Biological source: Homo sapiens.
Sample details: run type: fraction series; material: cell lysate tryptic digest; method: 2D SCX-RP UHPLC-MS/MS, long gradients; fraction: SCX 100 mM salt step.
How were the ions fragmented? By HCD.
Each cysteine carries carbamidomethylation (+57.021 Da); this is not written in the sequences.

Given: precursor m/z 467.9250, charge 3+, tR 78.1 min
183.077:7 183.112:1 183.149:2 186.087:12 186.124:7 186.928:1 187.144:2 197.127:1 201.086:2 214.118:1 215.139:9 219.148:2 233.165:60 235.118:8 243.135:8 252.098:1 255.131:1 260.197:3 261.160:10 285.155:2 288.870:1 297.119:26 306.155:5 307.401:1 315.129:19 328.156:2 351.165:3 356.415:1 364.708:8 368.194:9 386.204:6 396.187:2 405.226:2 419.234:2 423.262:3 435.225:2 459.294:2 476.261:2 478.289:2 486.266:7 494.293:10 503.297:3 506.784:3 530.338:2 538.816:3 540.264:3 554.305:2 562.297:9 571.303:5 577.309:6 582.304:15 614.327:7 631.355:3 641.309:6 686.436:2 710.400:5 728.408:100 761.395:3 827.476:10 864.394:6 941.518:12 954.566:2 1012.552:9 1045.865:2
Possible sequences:
* FLEANVPHAYLK - 0.99
Mods: none
Monoisotopic mass: 1400.7452 Da
Precursor error: +5.7 ppm
Explained intensity: 79%
Bond coverage: 9 of 11
Source protein: Mannose-6-phosphate isomerase (MPI, P34949)
Residues: 269-280
Protein's organism: Homo sapiens
Neutral mass: 1400.753 Da
Stretches of unproven order: F1-L2, L11-K12
What each peak is: y2+ = 260.197, y3+ = 423.262, y4+ = 494.293, y5+ = 631.355, y6+ = 728.408, y6++ = 364.708, y7+ = 827.476, y8+ = 941.518, y9+ = 1012.552, y9++ = 506.784, y10++ = 571.303, b2+ = 261.160, y5-NH3+ = 614.327, y10-H2O++ = 562.297, a2+ = 233.165, internal-EA-H2O = 183.077, internal-AN = 186.087, internal-NV-CO = 186.124, internal-VP = 197.127, internal-EA = 201.086, internal-NV = 214.118, internal-LE-CO = 215.139, internal-PH = 235.118, internal-LE = 243.135, internal-ANV = 285.155, internal-EAN-H2O = 297.119, internal-PHA = 306.155, internal-EAN = 315.129, internal-VPHA = 405.226, internal-PHAYL = 582.304